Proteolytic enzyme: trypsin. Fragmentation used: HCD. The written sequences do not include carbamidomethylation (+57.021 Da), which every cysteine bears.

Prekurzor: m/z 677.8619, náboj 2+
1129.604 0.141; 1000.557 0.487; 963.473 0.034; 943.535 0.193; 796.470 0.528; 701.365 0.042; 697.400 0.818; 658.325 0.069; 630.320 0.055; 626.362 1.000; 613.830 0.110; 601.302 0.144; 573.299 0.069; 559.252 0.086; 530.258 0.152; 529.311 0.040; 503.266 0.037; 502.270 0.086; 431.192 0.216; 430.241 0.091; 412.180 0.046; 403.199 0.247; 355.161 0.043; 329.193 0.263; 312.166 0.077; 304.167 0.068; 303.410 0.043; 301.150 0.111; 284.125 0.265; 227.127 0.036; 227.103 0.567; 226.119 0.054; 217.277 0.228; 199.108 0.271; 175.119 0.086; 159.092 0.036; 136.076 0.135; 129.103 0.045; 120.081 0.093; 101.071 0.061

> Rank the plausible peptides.
GAPEGFVAPVTPGR
How sure: 0.99

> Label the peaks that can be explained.
175.119 (y1) | 329.193 (y3) | 430.241 (y4) | 529.311 (y5) | 626.362 (y6) | 697.400 (y7) | 796.470 (y8) | 943.535 (y9) | 1000.557 (y10) | 1129.604 (y11) | 613.830 (y12^2) | 226.119 (b3) | 355.161 (b4) | 412.180 (b5) | 559.252 (b6) | 658.325 (b7) | 312.166 (y3-NH3) | 101.071 (a2) | 630.320 (a7) | 199.108 (TP internal) | 227.103 (PE internal) | 284.125 (PEG internal) | 304.167 (GFV internal) | 431.192 (PEGF internal) | 530.258 (PEGFV internal) | 601.302 (PEGFVA internal) | 120.081 (immonium F)